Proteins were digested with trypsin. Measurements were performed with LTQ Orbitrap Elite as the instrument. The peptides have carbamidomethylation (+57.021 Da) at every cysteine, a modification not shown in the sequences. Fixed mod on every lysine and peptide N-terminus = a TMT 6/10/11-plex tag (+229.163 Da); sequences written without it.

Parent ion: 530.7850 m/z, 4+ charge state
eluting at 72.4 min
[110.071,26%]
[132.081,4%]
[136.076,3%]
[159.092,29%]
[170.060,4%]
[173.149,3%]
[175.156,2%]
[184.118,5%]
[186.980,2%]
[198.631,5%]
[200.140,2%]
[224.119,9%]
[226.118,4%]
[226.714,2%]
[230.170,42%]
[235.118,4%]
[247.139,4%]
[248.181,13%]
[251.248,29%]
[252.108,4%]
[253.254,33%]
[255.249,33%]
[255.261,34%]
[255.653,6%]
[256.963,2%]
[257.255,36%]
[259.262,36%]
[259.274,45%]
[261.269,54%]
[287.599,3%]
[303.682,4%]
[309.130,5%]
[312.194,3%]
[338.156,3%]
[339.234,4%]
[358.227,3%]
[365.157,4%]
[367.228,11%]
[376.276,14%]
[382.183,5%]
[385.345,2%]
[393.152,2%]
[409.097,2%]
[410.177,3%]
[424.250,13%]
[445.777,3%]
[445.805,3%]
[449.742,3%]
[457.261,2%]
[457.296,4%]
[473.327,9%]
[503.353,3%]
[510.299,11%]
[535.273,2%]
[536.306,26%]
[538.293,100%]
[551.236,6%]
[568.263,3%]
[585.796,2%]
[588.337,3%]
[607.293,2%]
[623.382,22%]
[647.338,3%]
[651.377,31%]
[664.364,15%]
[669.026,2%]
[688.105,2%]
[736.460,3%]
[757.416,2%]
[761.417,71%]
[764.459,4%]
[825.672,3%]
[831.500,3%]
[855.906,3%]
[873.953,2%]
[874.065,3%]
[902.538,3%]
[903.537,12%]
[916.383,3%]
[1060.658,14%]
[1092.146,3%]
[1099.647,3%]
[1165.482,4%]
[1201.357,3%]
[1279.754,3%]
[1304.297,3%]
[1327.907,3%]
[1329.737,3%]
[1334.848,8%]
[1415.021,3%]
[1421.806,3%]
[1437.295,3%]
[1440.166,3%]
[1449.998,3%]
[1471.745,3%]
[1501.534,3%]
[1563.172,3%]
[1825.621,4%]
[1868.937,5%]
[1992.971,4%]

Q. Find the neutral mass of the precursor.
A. It comes to 2119.111 Da, via (m/z − 1.00728) × 4.

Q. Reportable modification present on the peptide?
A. Negative.

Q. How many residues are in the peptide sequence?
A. Residues: 14.

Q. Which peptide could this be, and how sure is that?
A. HGNLIWTGNHPQCK (prob. 99%)

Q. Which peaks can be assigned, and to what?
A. 538.29 b3; 761.42 y4; 230.17 whole tag; 651.38 b4; 159.09 imm. W; 110.07 imm. H; 536.31 y2; 623.38 a4; 664.36 y3; 376.28 y1; 424.25 b2; 510.30 a3; 367.23 b1; 309.13 internal-GNH; 184.12 b1^2+; 339.23 a1; 764.46 b5; 449.74 y5^2+; 410.18 internal-TGNH; 647.34 y3-NH3; 535.27 y7^2+; 585.80 y8^2+

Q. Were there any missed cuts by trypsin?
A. No missed cleavages.

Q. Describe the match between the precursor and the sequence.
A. Against the calculated m/z of 530.7861, the error is -2.0 ppm.

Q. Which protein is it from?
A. Nose resistant-to-fluoxetine protein N-terminal domain-containing protein (MGAL_10B001186, A0A8B6H643), residues 149 to 162.

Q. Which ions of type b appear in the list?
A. b1, b2, b3, b4 and b5.